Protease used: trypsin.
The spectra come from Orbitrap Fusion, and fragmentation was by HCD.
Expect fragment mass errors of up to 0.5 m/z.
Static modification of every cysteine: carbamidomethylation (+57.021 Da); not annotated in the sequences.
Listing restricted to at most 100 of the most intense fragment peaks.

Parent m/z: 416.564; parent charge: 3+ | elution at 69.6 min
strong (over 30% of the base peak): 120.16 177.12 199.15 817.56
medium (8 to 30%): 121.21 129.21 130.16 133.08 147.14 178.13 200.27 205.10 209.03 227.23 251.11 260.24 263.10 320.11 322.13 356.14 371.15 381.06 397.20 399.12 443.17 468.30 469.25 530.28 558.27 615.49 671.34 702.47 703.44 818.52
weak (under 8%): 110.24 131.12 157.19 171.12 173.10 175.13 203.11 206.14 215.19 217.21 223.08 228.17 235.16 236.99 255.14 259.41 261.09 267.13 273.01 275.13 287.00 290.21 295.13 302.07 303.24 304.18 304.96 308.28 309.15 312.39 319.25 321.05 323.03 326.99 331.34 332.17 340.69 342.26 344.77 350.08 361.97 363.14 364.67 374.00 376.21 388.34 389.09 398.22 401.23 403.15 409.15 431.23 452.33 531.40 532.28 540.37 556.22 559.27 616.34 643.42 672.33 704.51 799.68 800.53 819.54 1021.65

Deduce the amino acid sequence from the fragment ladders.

With m/z 416.564 and charge 3+, the precursor has a neutral mass of 1246.670 Da.

y series, C-terminal residue first, counted from water plus a proton (19.018):
y1 147.14: +128.12 = K/Q
y2 260.24: +113.10 = L/I
y3 397.20: +136.96 = H
y4 468.30: +71.10 = A
y5 615.49: +147.19 = F
y6 702.47: +86.98 = S
y7 817.56: +115.09 = D
y9 1021.65: +204.09 = a gap, perhaps F + G, or G + M(+15.99)
MH+ - last y ion: 226.03 = a gap, perhaps E + P, or L/I + L/I

In the b series, reading runs from the N-terminus and begins at a proton (1.007):
b2 227.23: +226.22 = a gap, perhaps E + P, or L/I + L/I
b4 431.23: +204.00 = a gap, perhaps F + G, or G + M(+15.99)

Together the steps give (226.22 Da)(204.00 Da)DSFAHL(K/Q), with each open stretch written as its mass. Any L could be I.

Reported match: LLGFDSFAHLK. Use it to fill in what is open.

The gap of 226.22 is LL, calculated 226.168.
The gap of 204.00 is GF, calculated 204.090.
Peptide mass: 1246.671 Da (calculated).

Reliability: 0.99
Annotation:
120.16: immonium F
199.15: a2 or y3++
817.56: y7
702.47: y6
468.30: y4
397.20: y3
227.23: b2
818.52: y7 iso1
147.14: y1
129.21: y1-H2O
615.49: y5
260.24: y2
703.44: y6 iso1
398.22: y3 iso1
1021.65: y9
431.23: b4